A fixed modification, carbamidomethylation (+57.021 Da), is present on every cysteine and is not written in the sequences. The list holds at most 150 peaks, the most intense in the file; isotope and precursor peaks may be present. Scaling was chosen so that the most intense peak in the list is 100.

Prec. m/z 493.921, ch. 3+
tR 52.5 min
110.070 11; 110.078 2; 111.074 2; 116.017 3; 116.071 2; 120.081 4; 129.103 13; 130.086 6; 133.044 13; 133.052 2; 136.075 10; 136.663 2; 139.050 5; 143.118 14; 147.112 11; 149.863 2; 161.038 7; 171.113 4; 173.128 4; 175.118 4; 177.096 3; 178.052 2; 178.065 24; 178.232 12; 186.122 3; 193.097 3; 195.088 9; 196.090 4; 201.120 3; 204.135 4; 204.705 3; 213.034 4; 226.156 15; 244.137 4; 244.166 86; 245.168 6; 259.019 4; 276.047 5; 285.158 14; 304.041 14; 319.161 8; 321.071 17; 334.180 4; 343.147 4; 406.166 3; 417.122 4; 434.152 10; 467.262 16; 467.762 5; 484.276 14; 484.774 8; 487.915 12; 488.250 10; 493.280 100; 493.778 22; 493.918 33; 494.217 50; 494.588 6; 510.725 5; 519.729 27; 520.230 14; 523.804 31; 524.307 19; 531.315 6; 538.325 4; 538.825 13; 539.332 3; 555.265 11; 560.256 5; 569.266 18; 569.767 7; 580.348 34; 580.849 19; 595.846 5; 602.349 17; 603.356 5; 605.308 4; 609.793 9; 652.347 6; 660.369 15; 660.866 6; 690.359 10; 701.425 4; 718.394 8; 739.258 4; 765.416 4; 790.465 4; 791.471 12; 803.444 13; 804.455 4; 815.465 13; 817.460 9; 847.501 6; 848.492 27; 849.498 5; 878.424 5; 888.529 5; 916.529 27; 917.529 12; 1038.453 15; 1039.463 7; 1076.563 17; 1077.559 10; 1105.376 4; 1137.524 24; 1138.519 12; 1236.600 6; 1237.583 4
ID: CCLLYRGDVVPK
Reliability: 99%
Mods: only the fixed ones; Elemental formula: C64H106N18O18S2; Calculated mass: 1478.7374 Da; Matched intensity: 44%; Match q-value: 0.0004; Measured neutral mass: 1478.741 Da; Order not fixed by the main ion series: Y5-D8
Peak annotations:
147.112	y1
244.166	y2
467.262	y8 2+
523.804	y9 2+
580.348	y10 2+
660.369	y11 2+
321.071	b2
434.152	b3
1038.453	b8
519.729	b8 2+
1137.524	b9
569.266	b9 2+
1236.600	b10
129.103	y1-H2O
130.086	y1-NH3
226.156	y2-H2O
510.725	b8-H2O 2+
560.256	b9-H2O 2+
609.793	b10-H2O 2+
133.044	a1
406.166	a3
487.915	precursor-H2O 3+
493.918	precursor 3+
136.075	immonium Y
245.168	y2 isotope
467.762	y8 2+ isotope
488.250	precursor-H2O 3+ isotope
520.230	b8 2+ isotope
524.307	y9 2+ isotope
569.767	b9 2+ isotope
580.849	y10 2+ isotope
660.866	y11 2+ isotope
1039.463	b8 isotope
1138.519	b9 isotope

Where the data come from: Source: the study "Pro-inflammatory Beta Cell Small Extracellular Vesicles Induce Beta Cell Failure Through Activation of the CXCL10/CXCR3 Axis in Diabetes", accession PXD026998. Organism: Mus musculus. Experimental condition: strain: MIN6; material: small extracellular vesicles from beta cells; treatment: pro-inflammatory cytokines. The proteins were cleaved with trypsin. Tandem mass spectra were obtained on Orbitrap Fusion Lumos by means of HCD fragmentation.